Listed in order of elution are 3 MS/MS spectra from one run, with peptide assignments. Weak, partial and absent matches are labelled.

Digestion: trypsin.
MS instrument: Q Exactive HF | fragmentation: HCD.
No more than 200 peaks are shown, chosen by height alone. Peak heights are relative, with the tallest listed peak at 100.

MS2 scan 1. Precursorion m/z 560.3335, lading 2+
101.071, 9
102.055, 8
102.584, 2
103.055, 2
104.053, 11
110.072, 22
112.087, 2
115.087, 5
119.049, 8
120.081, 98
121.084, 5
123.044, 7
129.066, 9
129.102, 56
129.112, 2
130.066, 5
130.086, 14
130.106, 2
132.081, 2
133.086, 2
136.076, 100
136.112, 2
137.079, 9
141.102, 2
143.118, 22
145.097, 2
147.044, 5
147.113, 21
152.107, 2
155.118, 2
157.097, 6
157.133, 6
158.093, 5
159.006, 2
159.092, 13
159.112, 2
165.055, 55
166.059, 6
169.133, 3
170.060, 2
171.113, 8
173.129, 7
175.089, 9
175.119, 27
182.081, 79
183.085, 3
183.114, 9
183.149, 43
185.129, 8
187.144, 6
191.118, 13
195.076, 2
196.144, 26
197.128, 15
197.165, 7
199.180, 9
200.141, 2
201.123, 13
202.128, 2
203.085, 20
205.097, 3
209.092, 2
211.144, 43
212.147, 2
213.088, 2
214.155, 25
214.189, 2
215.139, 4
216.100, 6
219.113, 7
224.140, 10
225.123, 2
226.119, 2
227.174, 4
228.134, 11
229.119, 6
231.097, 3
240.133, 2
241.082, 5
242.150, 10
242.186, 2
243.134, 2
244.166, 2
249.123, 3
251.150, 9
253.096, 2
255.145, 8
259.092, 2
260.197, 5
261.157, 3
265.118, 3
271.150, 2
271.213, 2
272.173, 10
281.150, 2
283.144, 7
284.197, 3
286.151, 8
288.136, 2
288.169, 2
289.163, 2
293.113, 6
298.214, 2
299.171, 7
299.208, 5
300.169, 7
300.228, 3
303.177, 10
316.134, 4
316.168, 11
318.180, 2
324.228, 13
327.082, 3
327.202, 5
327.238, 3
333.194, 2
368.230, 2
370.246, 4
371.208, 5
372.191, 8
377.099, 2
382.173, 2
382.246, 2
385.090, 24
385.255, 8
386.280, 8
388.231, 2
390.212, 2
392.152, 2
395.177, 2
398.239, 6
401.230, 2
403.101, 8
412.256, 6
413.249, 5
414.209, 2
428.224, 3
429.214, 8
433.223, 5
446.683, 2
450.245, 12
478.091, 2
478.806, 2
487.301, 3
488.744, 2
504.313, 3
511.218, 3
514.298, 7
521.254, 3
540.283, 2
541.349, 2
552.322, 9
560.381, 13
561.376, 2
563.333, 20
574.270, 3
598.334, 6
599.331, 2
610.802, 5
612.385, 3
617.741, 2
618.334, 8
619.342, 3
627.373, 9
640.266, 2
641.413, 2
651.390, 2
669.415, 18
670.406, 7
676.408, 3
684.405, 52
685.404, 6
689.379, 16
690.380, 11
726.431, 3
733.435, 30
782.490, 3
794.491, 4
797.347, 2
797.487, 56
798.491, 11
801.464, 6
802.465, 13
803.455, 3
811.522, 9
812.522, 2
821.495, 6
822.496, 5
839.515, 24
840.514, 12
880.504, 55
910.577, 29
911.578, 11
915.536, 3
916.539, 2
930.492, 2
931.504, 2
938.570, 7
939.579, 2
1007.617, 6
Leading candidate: KIWLAGLGVY, low, 55%
Labelled peaks: Imm-Y = 136.076, Imm-Y iso1 = 137.079, Imm-W = 159.092, y1 = 182.081, y1 iso1 = 183.085, a2 = 214.189, b2 = 242.186, y2 = 281.150, b4 = 541.349, b5 = 612.385, a6 = 641.413, b6-H2O = 651.390, b6 = 669.415, b7 = 782.490, a8 = 811.522, a8 iso1 = 812.522, b8-H2O = 821.495, b8-H2O iso1 = 822.496, b8 = 839.515, b8 iso1 = 840.514, b9 = 938.570, b9 iso1 = 939.579

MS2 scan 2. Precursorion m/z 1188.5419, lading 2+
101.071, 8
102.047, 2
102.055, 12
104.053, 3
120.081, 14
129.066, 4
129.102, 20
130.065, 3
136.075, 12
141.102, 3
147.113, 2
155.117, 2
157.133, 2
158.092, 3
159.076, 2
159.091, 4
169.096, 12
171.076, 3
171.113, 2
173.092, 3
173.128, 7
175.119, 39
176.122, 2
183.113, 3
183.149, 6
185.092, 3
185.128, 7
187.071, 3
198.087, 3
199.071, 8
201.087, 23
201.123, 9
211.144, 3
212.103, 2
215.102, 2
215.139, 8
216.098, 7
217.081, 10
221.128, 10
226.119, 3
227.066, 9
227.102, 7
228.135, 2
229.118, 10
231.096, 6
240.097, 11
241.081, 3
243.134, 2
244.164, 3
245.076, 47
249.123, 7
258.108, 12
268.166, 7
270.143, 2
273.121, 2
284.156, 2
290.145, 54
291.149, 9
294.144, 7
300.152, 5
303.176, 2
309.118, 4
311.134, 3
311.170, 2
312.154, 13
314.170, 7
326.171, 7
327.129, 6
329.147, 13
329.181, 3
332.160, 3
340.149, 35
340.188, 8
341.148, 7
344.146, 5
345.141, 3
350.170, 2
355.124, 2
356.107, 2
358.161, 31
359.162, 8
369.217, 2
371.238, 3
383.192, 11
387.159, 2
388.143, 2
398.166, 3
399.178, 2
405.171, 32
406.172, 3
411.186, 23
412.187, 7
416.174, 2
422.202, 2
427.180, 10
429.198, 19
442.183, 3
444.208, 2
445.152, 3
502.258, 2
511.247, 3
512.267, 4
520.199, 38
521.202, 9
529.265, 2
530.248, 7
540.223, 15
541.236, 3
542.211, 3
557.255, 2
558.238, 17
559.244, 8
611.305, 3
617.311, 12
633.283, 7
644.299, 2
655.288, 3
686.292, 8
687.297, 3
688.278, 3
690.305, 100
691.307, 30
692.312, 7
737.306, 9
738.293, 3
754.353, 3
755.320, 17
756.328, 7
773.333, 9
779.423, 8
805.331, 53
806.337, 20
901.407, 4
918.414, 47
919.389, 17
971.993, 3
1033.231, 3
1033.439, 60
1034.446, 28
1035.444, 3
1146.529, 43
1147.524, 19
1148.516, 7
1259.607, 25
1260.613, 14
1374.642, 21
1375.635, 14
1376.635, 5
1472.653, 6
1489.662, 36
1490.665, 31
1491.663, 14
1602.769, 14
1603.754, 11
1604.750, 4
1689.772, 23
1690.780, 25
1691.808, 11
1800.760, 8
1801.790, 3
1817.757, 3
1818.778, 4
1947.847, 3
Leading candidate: EDLAEQSIDDLLDIDGIDDDR picked at isotope +1, high, 99%
PTMs: none
Molecular formula: C97H155N25O44
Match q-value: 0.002
Labelled peaks: Imm-Q = 101.071, a1 = 102.055, int(LA-CO) = 157.133, y1-NH3 = 158.092, int(GI) = 171.113, int(AE-CO) = 173.092, int(SI-CO) = 173.128, y1 = 175.119, y1 iso1 = 176.122, int(SI-H2O) = 183.113, int(LA) = 185.128, int(QS-H2O) = 198.087, int(AE) = 201.087, int(SI) = 201.123, int(QS) = 216.098, a2 = 217.081, b2-H2O = 227.066, int(DL) = 229.118, int(EQ-H2O) = 240.097, b2 = 245.076, int(EQ) = 258.108, y2-NH3 = 273.121, y2 = 290.145, y2 iso1 = 291.149, int(DLA) = 300.152, int(AEQ-H2O) = 311.134, int(QSI-H2O) = 311.170, int(LAE) = 314.170, int(EQS-H2O) = 327.129, int(AEQ) = 329.147, int(QSI) = 329.181, b3-H2O = 340.149, int(IDD) = 344.146, int(EQS) = 345.141, b3 = 358.161, b3 iso1 = 359.162, y3-H2O = 387.159, y3-NH3 = 388.143, y3 = 405.171, y3 iso1 = 406.172, b4-H2O = 411.186, b4-H2O iso1 = 412.187, int(AEQS) = 416.174, b4 = 429.198, int(QSID) = 444.208, y4 = 520.199, y4 iso1 = 521.202, a5 = 530.248, b5-H2O = 540.223, b5 = 558.238, b5 iso1 = 559.244, y5 = 633.283, b6 = 686.292, b6 iso1 = 687.297, y6 = 690.305, y6 iso1 = 691.307, y6 iso2 = 692.312, b7-H2O = 755.320, b7-H2O iso1 = 756.328, b7 = 773.333, y7 = 805.331, y7 iso1 = 806.337, y8 = 918.414, y9 = 1033.439, y9 iso1 = 1034.446, y9 iso2 = 1035.444, y10 = 1146.529, y10 iso1 = 1147.524, y11 = 1259.607, y11 iso1 = 1260.613, y12 = 1374.642, y12 iso1 = 1375.635, y12 iso2 = 1376.635, y13 = 1489.662, y13 iso1 = 1490.665, y13 iso2 = 1491.663, y15 = 1689.772, y15 iso1 = 1690.780

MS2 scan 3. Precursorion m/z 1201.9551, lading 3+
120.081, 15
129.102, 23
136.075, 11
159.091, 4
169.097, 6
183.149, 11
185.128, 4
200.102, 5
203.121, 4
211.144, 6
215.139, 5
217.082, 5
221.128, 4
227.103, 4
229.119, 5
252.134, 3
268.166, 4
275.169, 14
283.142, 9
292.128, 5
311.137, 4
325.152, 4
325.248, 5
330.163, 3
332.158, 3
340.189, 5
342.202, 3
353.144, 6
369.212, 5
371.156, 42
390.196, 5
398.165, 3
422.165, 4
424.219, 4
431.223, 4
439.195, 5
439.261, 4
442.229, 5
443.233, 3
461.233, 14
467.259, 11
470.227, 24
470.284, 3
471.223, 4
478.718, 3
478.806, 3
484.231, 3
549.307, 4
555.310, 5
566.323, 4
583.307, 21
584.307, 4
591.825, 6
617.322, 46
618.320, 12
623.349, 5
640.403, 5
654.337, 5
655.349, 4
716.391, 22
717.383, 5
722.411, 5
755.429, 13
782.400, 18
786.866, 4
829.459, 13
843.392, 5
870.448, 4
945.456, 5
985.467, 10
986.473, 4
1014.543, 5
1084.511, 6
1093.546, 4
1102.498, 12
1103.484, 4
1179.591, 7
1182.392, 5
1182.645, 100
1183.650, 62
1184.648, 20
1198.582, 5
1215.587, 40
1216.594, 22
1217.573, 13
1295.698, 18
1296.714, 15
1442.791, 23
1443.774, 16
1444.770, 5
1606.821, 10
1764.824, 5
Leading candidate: MVDDN[Deamidated]GKDLLLPGTDVIAQYFLPANALVGVADGAK picked at isotope +2, fairly high, 90%
PTMs: deamidation on N5
Molecular formula: C161H257N39O52S
Labelled peaks: Imm-F = 120.081, y1-H2O = 129.102, Imm-Y = 136.075, int(PA) = 169.097, int(LP-CO) = 183.149, int(IA) = 185.128, int(AQ) = 200.102, a2 = 203.121, int(LP) = 211.144, int(TD) = 217.082, int(DL) = 229.119, int(LPG) = 268.166, y3 = 275.169, int(YF-CO) = 283.142, int(QY) = 292.128, int(YF) = 311.137, int(DLL) = 342.202, int(LPGT) = 369.212, int(PGTD) = 371.156, y4 = 390.196, int(YFL) = 424.219, int(QYF) = 439.195, y5 = 461.233, int(PANAL) = 467.259, int(PANALV) = 566.323, y13-NH3^2+ = 583.307, y13^2+ = 591.825, y7 = 617.322, y7 iso1 = 618.320, y8 = 716.391, y11 = 1014.543, b10 = 1102.498, y13 = 1182.645, y13 iso1 = 1183.650, y13 iso2 = 1184.648, b11 = 1215.587, b11 iso1 = 1216.594, y15 = 1442.791, b31^2+ = 1606.821